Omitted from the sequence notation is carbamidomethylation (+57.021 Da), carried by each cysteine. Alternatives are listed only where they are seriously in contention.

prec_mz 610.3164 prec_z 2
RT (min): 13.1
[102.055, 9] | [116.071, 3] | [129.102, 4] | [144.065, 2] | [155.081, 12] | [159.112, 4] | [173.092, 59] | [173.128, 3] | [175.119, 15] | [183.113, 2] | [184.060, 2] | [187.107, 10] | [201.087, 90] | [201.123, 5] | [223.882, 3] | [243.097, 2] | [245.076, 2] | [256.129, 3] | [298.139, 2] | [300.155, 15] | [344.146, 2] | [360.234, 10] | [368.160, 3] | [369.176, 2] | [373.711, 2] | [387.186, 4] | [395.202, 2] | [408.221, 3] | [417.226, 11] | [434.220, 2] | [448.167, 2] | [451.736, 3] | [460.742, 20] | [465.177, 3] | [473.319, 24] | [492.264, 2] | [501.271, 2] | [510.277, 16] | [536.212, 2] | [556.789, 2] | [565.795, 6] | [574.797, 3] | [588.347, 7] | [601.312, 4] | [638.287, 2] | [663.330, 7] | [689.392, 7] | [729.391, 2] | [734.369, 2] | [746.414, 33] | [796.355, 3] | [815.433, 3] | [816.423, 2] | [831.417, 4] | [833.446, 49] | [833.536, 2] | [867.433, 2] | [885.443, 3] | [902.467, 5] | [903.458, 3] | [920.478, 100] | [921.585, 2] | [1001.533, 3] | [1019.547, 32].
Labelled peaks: 175.119 y1 +R | 360.234 y3 +GK | 473.319 y4 +I | 588.347 y5 +D | 689.392 y6 +T | 746.414 y7 +G | 373.711 y7²⁺ | 833.446 y8 +S | 417.226 y8²⁺ | 920.478 y9 +S | 460.742 y9²⁺ | 1019.547 y10 +V | 510.277 y10²⁺ | 574.797 y11²⁺ +E | 201.087 b2 +AE | 300.155 b3 +V | 387.186 b4 +S | 729.391 y7-NH3 | 815.433 y8-H2O | 816.423 y8-NH3 | 408.221 y8-H2O²⁺ | 902.467 y9-H2O | 903.458 y9-NH3 | 451.736 y9-H2O²⁺ | 1001.533 y10-H2O | 501.271 y10-H2O²⁺ | 565.795 y11-H2O²⁺ | 369.176 b4-H2O | 173.092 a2 | 601.312 precursor-H2O²⁺ | 159.112 int. VS-CO | 187.107 int. VS | 102.055 imm(E)
Candidate: AEVSSGTDIGKR
Certainty: 0.99
Mods: none
Theoretical neutral mass: 1218.6204 Da
Precursor error: -1.8 ppm
Bonds covered: 10 of 11
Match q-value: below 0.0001
Precursor neutral mass: 1218.618 Da
Residues whose order the peaks leave open: G10-K11

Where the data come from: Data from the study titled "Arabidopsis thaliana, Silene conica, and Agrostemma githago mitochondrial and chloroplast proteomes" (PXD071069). Sample conditions: organism: Arabidopsis thaliana; strain: Col-0; material: purified chloroplasts from rosette leaves; time: about 9 weeks after sowing; medium: potting mix, short day (10 h light); extract: PreOmics iST lysis, S-trap tryptic digest. Proteolysis was carried out with trypsin. Instrument: Q Exactive HF; fragmentation: HCD.